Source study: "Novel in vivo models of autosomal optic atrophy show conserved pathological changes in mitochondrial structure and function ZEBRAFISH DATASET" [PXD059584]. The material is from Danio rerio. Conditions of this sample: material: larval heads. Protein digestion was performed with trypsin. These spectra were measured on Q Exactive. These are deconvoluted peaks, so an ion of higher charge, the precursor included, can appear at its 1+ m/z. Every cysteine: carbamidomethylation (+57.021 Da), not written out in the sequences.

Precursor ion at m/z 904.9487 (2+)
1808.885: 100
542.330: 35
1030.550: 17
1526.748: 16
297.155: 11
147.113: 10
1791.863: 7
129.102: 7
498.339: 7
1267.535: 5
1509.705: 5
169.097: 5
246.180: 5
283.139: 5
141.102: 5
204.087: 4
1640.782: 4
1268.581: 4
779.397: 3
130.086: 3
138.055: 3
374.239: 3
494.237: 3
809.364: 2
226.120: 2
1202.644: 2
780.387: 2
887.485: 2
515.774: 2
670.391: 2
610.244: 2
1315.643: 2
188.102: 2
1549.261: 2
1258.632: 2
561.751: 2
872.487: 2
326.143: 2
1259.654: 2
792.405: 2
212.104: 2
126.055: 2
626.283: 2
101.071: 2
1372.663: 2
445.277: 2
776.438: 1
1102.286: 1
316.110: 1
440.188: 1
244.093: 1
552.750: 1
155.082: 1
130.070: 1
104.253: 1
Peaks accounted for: y1 +K (147.11) | y2 +V (246.18) | y3 +Q (374.24) | y4 +A (445.28) | y5 +P (542.33) | y6 +Q (670.39) | y8 +TT (872.49) | y13 (1258.63) | y14 +G (1315.64) | y15 +G (1372.66) | y17 +PG (1526.75) | y18^2 +G (792.41) | y19 +G (1640.78) | b2 +PA (169.10) | b3 +G (226.12) | b4 +G (283.14) | b7 +PGG (494.24) | b12 (809.36) | y1-H2O (129.10) | y1-NH3 (130.09) | y17-NH3 (1509.71) | a2 (141.10) | parent (1808.89) | internal GGP (212.10) | internal QPA (297.16) | Imm-Q (101.07)
Plausible peptides:
1. PAGGPGGGGGGSQTTQPAQVK - 99%
Modified residues: none | Elemental formula: C74H121N25O28 | Theoretical neutral mass: 1807.8813 Da | Intensity explained: 74% | Backbone bonds with an ion: 14 of 20 | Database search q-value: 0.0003 | Source protein: Probable ATP-dependent RNA helicase DDX6 (ddx6, A0AC58HUN9) | Precursor neutral mass: 1807.883 Da | Stretches of unproven order: P1-A2, P5-G6, G9-S12